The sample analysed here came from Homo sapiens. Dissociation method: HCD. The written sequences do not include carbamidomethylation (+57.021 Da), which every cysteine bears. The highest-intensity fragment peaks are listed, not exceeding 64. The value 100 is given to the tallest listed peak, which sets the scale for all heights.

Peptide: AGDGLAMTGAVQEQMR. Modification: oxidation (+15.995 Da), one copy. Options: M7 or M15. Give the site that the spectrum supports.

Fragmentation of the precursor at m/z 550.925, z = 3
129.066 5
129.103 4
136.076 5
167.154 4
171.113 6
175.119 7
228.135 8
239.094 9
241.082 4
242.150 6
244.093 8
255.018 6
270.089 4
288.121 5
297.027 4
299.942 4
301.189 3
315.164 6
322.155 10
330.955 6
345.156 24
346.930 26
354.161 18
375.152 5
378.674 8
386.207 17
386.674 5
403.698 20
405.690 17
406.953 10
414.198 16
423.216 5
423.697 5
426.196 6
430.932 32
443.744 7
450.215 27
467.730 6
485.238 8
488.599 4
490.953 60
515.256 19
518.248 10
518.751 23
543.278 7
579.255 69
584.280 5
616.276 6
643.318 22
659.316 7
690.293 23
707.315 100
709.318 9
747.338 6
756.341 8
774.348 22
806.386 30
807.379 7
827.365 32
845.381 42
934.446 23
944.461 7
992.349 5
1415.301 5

M15 carries the modification: AGDGLAMTGAVQEQM[Oxidation]R. Ion(s) y4 at 579.255, y5 at 707.315 and b10 at 845.381: match for M15, no match for M7.

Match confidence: near certain, 99%
Assignments: 129.066 [b2], 171.113 [int(GL)], 175.119 [y1], 228.135 [int(VQ)], 242.150 [int(GLA)], 244.093 [b3], 322.155 [y2], 345.156 [y5-H2O 2+], 354.161 [y5 2+], 386.207 [a5], 403.698 [y6 2+], 414.198 [b5], 450.215 [y3], 467.730 [y8 2+], 485.238 [b6], 515.256 [y4-CH4SO], 518.248 [y9 2+], 579.255 [y4], 616.276 [b7], 643.318 [y5-CH4SO], 690.293 [y5-NH3], 707.315 [y5], 756.341 [b9-H2O], 774.348 [b9], 806.386 [y6], 827.365 [b10-H2O], 845.381 [b10], 934.446 [y8], 944.461 [b11]